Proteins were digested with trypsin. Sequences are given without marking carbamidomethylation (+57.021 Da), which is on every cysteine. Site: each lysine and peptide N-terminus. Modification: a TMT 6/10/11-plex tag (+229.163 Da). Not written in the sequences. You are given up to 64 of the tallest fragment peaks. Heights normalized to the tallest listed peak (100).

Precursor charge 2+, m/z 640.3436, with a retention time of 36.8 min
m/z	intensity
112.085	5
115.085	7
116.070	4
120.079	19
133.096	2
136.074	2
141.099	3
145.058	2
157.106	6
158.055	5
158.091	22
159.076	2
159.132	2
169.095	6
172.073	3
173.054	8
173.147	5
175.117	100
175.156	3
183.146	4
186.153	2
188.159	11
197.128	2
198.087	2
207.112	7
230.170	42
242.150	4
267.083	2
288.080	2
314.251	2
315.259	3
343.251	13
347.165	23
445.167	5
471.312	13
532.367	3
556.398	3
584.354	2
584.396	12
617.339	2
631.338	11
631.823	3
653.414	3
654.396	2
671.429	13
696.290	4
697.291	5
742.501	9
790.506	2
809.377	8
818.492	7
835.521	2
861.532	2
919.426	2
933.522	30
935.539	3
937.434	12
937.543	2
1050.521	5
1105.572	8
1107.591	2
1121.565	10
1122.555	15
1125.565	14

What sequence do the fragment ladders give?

For precursor m/z 640.3436 and charge 2+: neutral mass 1278.673 Da.

y series, C-terminal end first, starting from the mass of water plus a proton (19.018):
y1 175.117: +156.099 = R
y3 347.165: +172.048 = a mass that would fit D + G
y? 696.290: +349.125 = a mass that would fit W + Y
y? 809.377: +113.087 = L/I
y? 937.434: +128.057 = Q
What remains between the final y ion and the whole peptide (MH+)? 342.25 = L/I with the terminal +229.16

b ions read from the N-terminal end; the starting point is a proton (1.007):
b1 343.251: +342.244 = L/I with the terminal +229.16
b2 471.312: +128.061 = Q
b3 584.396: +113.084 = L/I
b4 671.429: +87.033 = S
b5 818.492: +147.063 = F
b6 933.522: +115.030 = D
b8 1105.572: +172.050 = a mass that would fit D + G
Gap from the last b ion to MH+ - H2O: 156.10 = R

The steps fix LQLSFD[172.050 Da]R, where a mass stands for residues that they leave open. Read L as L or I.

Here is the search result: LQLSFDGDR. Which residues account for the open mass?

GD weighs 172.048, for the gap of 172.050.
Whole peptide: calculated 1278.677 Da, measured 1278.673.

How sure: near certain, 99%
Annotated peaks: {"R-17 immonium": 112.085, "F immonium": 120.079, "y1-18": 157.106, "y1-17": 158.091, "int(DG)": 173.054, "y1": 175.117, "tag ion": 230.170, "int(QL)": 242.150, "int(DGD)": 288.080, "a1": 315.259, "b1": 343.251, "y3": 347.165, "y4-17": 445.167, "b2": 471.312, "a3": 556.398, "b3": 584.396, "precursor-18^2": 631.338, "precursor-17^2": 631.823, "b4-18": 653.414, "b4-17": 654.396, "b4": 671.429, "y6": 696.290, "a5": 790.506, "y7": 809.377, "b5": 818.492, "y8-18": 919.426, "b6": 933.522, "y8": 937.434, "b8": 1105.572}